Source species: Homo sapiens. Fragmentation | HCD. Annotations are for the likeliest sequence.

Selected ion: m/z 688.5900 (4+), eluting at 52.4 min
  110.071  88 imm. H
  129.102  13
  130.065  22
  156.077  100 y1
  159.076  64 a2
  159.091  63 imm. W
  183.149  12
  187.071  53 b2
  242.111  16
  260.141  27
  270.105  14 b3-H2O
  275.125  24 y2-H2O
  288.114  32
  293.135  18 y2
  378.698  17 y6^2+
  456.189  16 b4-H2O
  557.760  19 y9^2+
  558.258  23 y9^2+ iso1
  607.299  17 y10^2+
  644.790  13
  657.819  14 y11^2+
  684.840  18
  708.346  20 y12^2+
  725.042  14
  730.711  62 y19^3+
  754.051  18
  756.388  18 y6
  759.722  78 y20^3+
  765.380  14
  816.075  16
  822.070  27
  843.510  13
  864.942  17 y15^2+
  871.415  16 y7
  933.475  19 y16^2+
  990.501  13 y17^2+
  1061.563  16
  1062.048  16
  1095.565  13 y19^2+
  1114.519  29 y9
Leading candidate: DATWSPLNHSLLTTVGWDHQVVHH as its M+1 isotope, probability 0.85 / DATWSPLN(deam)HSLLTTVGWDHQVVHH, probability 0.05
Mods: none; Molecular formula: C124H180N36O36; Cleavages seen: 14 of 23; Order not fixed by the main ion series: D1-A2, T3-W4, P6-L7, S10-L12, G16-W17, H19-V22